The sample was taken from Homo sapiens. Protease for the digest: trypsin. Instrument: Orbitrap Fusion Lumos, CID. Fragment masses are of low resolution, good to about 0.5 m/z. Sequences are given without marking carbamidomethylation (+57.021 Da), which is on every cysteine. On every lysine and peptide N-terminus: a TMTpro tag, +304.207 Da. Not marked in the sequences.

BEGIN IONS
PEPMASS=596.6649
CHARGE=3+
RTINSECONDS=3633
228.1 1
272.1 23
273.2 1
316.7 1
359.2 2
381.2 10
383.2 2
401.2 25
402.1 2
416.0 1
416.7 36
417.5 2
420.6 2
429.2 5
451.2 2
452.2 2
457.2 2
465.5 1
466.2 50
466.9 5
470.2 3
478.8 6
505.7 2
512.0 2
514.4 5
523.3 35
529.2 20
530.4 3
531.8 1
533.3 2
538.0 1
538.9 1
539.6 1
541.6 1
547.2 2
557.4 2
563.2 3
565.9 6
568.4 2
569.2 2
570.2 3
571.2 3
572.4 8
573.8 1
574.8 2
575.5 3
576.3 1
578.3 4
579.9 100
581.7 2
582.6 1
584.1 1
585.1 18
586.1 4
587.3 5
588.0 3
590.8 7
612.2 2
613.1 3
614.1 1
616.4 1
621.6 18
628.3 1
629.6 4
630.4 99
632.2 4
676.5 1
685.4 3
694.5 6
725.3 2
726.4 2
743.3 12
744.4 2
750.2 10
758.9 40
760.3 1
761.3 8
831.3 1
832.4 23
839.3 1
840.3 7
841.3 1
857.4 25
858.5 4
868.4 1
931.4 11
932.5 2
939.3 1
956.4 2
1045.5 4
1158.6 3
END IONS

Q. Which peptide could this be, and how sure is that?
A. VEVEAVNITQEPR
ID confidence: near certain

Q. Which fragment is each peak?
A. {"579.9": "b8++", "630.4": "b9++ or y5", "466.2": "b6++", "758.9": "b11++", "416.7": "b5++", "523.3": "b7++", "857.4": "y7", "401.2": "y3", "272.1": "y2", "832.4": "b5", "529.2": "y4", "621.6": "b9-H2O++", "743.3": "y6", "931.4": "b6", "750.2": "b11-H2O++ or b11-NH3++", "381.2": "b4++", "761.3": "b4", "840.3": "y7-NH3", "478.8": "y8++", "694.5": "b10++", "429.2": "y7++", "1045.5": "b7", "858.5": "y7 M+1", "632.2": "b3", "530.4": "y4 M+1", "1158.6": "b8", "685.4": "b10-H2O++", "744.4": "y6 M+1", "402.1": "y3 M+1", "932.5": "b6 M+1", "612.2": "y5-H2O", "383.2": "y3-H2O", "841.3": "y7-NH3 M+1"}

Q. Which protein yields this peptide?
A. Titin (TTN, Q8WZ42), residues 4108 to 4120.